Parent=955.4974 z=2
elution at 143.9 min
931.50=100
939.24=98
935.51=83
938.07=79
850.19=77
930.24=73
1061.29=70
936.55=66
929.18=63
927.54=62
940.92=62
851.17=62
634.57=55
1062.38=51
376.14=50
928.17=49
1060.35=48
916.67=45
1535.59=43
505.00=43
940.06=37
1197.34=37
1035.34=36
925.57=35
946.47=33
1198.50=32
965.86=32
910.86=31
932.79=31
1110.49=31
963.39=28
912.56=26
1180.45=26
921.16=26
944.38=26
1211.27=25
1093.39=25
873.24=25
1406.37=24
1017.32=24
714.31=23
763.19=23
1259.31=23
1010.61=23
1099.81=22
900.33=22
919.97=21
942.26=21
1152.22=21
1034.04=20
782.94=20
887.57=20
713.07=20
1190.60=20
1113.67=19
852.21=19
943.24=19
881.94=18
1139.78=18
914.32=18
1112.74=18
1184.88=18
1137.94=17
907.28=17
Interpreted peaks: 376.14 = y_1+ +K[TMT6plex]; 505.00 = y_2+ +E; 763.19 = y_4+ +EE; 850.19 = y_5+ +S; 963.39 = y_6+ +L; 1110.49 = y_7+ +F; 1197.34 = y_8+ +S; 713.07 = b_6+; 1060.35 = b_9+ +SFL; 1093.39 = y_7-NH3+; 1180.45 = y_8-NH3+; 881.94 = y_13-H2O++; 946.47 = parent-H2O++; 1198.50 = y_8+ iso1
Candidates:
1. [Acetyl]-SELLDLSFLSEEEK[TMT6plex] (confident, 99%)
PTMs: acetylation on the N-terminus and a TMT 6/10/11-plex tag on K14 | Chemical formula: C82[13C]4H137N16[15N]O31 | Calculated mass: 1908.9771 Da | Matched intensity: 21% | Bonds covered: 7 of 13 | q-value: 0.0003 | Source protein: Synaptotagmin-like protein 4 (SYTL4, Q96C24) | Observed mass: 1908.980 Da | Order not shown by the fragments: S1-L6

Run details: Species of origin: Homo sapiens. The study maps proteins near the angiotensin II type 1 receptor (AT1R) after stimulation with six ligands of different bias (full agonist, partial agonist, G protein-biased and beta-arrestin-biased agonists) at 90 s, 10 min and 60 min, using APEX peroxidase proximity labeling in receptor-overexpressing cells. Biotinylated proteins were enriched and quantified by multiplexed TMT proteomics, with four independent experiments per time point. Doxycycline-induced AT1R-APEX cells, biotin-phenol/H2O2 labeling, TCA precipitation, streptavidin enrichment, LysC/trypsin on-bead digestion, SL-TMT labeling and pooling, Sep-Pak C18; Orbitrap Fusion / Fusion Lumos LC-MS/MS. Proteins were cut into peptides with trypsin. Peptide fragmentation: CID. The fragment scans are low resolution (about ±0.5 m/z).